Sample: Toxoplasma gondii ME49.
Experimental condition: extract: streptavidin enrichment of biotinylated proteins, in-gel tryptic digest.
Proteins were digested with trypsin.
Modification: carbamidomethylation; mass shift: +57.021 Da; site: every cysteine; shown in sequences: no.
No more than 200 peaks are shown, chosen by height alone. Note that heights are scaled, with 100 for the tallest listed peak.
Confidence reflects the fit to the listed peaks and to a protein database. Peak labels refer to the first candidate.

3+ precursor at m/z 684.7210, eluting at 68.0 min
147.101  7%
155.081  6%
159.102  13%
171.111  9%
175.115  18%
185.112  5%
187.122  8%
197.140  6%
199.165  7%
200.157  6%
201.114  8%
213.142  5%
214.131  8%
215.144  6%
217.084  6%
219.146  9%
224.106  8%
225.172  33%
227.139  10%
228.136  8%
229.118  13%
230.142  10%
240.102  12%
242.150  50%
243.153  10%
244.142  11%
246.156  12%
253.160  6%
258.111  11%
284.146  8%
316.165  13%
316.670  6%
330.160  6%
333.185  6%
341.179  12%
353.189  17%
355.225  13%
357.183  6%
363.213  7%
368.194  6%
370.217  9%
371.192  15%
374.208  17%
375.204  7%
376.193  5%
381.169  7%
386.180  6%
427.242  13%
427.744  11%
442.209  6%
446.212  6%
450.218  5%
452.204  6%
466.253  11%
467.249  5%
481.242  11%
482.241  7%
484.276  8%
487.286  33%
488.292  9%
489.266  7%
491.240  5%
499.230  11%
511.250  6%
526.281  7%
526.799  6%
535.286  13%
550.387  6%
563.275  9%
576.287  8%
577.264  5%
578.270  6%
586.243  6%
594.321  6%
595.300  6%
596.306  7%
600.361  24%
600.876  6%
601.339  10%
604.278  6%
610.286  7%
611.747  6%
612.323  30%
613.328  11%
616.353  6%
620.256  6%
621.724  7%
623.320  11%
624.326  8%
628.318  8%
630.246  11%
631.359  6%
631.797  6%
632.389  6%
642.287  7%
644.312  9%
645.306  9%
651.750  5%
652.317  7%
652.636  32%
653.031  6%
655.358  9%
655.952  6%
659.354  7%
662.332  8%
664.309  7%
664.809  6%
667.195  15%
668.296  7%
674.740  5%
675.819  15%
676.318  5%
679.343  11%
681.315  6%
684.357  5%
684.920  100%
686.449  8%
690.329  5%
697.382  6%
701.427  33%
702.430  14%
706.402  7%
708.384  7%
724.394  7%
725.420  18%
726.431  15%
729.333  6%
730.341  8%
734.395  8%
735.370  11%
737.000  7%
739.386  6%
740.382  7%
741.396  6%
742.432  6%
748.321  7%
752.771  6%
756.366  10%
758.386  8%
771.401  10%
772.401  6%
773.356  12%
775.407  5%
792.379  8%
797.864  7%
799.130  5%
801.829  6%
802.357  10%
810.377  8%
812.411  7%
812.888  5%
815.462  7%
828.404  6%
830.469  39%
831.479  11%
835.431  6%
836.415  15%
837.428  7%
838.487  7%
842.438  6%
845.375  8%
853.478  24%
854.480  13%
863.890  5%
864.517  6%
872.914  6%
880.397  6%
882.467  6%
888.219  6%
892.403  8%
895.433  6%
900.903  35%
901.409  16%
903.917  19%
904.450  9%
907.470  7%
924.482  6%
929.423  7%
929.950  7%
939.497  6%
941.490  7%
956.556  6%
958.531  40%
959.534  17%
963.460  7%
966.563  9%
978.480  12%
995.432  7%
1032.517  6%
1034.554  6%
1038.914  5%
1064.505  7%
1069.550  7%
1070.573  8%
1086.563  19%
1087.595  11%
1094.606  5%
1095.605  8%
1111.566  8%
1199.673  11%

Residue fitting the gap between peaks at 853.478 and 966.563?
The interval measures 113.085 and matches leucine or isoleucine (L/I), residue mass 113.084.

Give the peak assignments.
{"242.150": "b2", "243.153": "b2 M+1", "246.156": "y2", "371.192": "internal-QLE", "467.249": "b4-NH3", "484.276": "b4", "535.286": "y9-NH3++", "594.321": "b5-H2O", "655.358": "y11-H2O++", "701.427": "y6", "702.430": "y6 M+1", "725.420": "b6", "830.469": "y7", "831.479": "y7 M+1", "853.478": "b7", "854.480": "b7 M+1", "958.531": "y8", "959.534": "y8 M+1", "966.563": "b8", "1199.673": "y10"}

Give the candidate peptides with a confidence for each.
LQLEQIQLQQETLLQAR, very strong, 99%
Another precursor seems to contribute: HTLEEVNSILEQVCEVR [z=3] - b4 481.242, b5 610.286, y5 662.332, y8 1032.517